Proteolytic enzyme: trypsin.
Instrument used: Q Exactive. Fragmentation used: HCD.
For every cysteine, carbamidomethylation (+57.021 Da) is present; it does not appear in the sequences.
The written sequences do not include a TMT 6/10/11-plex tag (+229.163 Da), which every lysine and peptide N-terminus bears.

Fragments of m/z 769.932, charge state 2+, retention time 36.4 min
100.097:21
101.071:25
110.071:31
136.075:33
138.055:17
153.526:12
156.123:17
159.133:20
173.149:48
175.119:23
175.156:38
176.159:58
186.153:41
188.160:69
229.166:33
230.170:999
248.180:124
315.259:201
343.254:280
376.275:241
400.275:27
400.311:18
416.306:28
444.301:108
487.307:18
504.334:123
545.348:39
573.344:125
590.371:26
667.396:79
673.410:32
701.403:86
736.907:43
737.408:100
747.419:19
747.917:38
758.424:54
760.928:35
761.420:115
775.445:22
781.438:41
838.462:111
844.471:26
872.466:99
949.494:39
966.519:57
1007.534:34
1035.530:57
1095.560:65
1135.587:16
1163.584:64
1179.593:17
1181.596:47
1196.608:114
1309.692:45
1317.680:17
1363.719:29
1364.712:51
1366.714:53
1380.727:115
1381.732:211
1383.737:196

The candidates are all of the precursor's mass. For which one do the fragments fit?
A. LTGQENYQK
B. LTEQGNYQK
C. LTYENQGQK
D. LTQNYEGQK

(B)

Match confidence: 99%
Assigned peaks: imm. Q 101.071, imm. Y 136.075, intact tag 230.170, a1 315.259, b1 343.254, y1 376.275, a2 416.306, b2 444.301, y2-NH3 487.307, y2 504.334, a3 545.348, b3 573.344, y3 667.396, a4 673.410, b4 701.403, b5 758.424, prec-H2O++ 760.928, prec-NH3++ 761.420, y4 781.438, y5 838.462, a6 844.471, b6 872.466, y6-NH3 949.494, y6 966.519, a7 1007.534, b7 1035.530, y7 1095.560, a8 1135.587, b8 1163.584, y8-NH3 1179.593, y8 1196.608